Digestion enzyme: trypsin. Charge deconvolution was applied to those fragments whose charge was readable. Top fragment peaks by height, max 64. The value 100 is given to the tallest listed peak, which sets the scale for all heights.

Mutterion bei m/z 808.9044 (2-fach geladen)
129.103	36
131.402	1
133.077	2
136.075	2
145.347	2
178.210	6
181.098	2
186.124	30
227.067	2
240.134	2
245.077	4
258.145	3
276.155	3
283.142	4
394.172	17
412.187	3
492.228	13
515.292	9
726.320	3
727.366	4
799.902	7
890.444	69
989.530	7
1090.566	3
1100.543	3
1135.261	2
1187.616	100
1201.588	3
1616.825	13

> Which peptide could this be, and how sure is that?
EDGKPTVPSTISEEK
Conf.: 99%

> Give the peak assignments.
1187.616,y11
890.444,y8
129.103,y1-H2O
186.124,int. GK
492.228,y4
799.902,p-H2O^2+
989.530,y9
727.366,b7
245.077,b2
1090.566,y10
258.145,y2-H2O
276.155,y2
412.187,b4-H2O
227.067,b2-H2O

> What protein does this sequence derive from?
hydroxyacylglutathione hydrolase (LOC113494704, A0A7E5VKU9, Trichoplusia ni), residues 276 to 290.

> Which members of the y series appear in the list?
y2, y4, y8, y9, y10 and y11.